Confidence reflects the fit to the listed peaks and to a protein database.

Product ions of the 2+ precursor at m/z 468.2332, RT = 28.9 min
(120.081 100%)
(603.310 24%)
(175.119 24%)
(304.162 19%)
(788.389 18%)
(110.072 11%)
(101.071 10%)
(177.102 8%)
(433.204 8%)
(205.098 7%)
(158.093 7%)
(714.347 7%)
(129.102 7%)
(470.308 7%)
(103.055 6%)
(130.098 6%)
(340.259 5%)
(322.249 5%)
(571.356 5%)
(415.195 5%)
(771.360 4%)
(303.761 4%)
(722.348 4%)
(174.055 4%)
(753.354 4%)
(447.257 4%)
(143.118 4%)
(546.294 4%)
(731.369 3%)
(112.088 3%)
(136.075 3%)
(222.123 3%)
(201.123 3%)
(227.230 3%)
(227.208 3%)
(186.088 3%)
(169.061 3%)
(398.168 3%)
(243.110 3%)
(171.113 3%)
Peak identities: 101.071 imm. Q | 112.088 imm. R-17 | 120.081 imm. F | 143.118 int GL-28 | 158.093 y1-17 | 171.113 int GL | 175.119 y1 | 177.102 a2 | 186.088 int GQ | 205.098 b2 | 243.110 int GQG | 304.162 y2 | 415.195 y3-18 | 433.204 y3 | 546.294 y4 | 603.310 y5 | 714.347 y6-17 | 731.369 y6 | 771.360 y7-17 | 788.389 y7
Possible identities:
1. FGQGLEER (confidence 99%)
Theoretical neutral mass: 934.4508 Da | Precursor mass error: +1.1 ppm | Matched intensity: 74% | Bonds covered: 7 of 7 | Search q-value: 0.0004 | Precursor neutral mass: 934.452 Da | Residues the ladder does not order: none

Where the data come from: The sample was taken from Drosophila melanogaster. Conditions of this sample: extract: affinity pull-down. Enzyme used for proteolysis: trypsin. Instrument used: Q Exactive. Fragmentation used: HCD.